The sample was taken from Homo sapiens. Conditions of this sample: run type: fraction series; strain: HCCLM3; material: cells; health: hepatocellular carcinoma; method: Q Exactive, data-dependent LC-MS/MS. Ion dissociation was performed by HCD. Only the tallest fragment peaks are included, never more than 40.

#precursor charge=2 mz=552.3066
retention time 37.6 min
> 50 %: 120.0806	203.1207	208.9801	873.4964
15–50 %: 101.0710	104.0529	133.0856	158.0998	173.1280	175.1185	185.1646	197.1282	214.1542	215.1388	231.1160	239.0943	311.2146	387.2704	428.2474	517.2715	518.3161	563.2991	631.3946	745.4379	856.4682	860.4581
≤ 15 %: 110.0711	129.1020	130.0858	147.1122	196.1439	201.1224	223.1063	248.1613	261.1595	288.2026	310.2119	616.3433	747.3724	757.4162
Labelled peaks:
y1 175.12
y2 288.20
y3 387.27
y4 518.32
y5 631.39
y6 745.44
y7 873.50
b2 231.12
y7-NH3 856.47
a2 203.12
Q immonium 101.07
M immonium 104.05
Interpretation: MVQNLMVLR (prob. 99%)
Monoisotopic mass: 1102.5991 Da | Precursor error: -0.4 ppm | Explained intensity: 40% | Protein: Glucose-6-phosphate 1-dehydrogenase (G6PD, P11413) | Residues the ladder does not order: M1-V2